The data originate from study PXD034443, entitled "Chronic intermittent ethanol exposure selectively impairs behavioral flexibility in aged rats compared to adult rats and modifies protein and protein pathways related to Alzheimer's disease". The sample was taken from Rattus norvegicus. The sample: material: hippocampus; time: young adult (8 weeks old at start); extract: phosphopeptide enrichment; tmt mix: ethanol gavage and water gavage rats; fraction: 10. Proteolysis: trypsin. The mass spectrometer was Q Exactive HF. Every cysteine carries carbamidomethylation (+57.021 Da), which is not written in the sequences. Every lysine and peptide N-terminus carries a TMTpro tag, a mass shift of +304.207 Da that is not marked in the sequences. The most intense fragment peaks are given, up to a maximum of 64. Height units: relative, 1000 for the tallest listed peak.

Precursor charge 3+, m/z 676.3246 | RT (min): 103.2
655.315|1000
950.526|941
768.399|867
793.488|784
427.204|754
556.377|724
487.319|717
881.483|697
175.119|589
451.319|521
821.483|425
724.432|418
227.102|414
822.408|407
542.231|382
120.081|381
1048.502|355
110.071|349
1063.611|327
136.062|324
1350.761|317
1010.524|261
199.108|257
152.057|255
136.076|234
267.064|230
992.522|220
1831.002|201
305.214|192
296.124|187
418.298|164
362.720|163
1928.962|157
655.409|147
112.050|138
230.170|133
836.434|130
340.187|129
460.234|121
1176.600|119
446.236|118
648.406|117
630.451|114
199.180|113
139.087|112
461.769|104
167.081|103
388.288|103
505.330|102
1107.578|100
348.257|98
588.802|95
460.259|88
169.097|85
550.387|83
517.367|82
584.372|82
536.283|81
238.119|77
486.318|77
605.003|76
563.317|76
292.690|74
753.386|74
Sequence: LS[Phospho]PAS[Phospho]PELILDHDR - very high, 99%
Modified residues: phosphorylation on S2 and phosphorylation on S5
Calculated mass: 2025.9498 Da
Cleavages seen: 10 of 13
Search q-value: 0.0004
Neutral mass: 2025.952 Da
Labelled peaks:
y1 175.119
y3 427.204
y4 542.231
y5 655.315
y6 768.399
y7 881.483
y8 1010.524
y9 1107.578
b1 418.298
b4 753.386
y8-H2O 992.522
y10-H3PO4 1176.600
y10-H3PO4 2+ 588.802
b2-H3PO4 487.319
b3-H3PO4 584.372
b4-H3PO4 655.409
b5-H3PO4 822.408
b7-H3PO4 1048.502
internal PA 169.097
internal PE-CO 199.108
internal PE 227.102
internal PEL 340.187
H immonium 110.071
whole tag 305.214